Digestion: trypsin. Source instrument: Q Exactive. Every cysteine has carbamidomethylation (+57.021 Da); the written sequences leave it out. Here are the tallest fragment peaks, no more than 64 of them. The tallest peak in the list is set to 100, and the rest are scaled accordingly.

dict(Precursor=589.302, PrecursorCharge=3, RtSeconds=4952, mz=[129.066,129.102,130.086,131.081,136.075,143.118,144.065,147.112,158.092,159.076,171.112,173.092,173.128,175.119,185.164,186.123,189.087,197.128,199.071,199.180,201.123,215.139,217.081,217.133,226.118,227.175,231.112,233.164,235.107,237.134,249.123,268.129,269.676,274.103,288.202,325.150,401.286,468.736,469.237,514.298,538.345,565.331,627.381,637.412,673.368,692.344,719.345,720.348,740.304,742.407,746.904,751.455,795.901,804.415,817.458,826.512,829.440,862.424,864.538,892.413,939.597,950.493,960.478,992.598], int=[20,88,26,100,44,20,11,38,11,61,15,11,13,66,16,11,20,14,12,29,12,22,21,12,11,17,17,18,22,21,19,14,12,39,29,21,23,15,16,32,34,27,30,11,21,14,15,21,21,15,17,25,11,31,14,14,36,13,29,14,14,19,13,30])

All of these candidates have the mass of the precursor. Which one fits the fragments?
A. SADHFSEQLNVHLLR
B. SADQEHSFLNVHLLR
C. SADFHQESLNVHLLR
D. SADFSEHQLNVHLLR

Candidate D.

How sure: near certain
Matched peaks:
a2: 131.081
y1-17: 158.092
b2: 159.076
y1: 175.119
y4^2: 269.676
b3: 274.103
y2: 288.202
y3: 401.286
y4: 538.345
y9^2: 565.331
y5: 637.412
y11^2: 673.368
y12^2: 746.904
y6: 751.455
y13-17^2: 795.901
y13^2: 804.415
y7: 864.538
y8: 992.598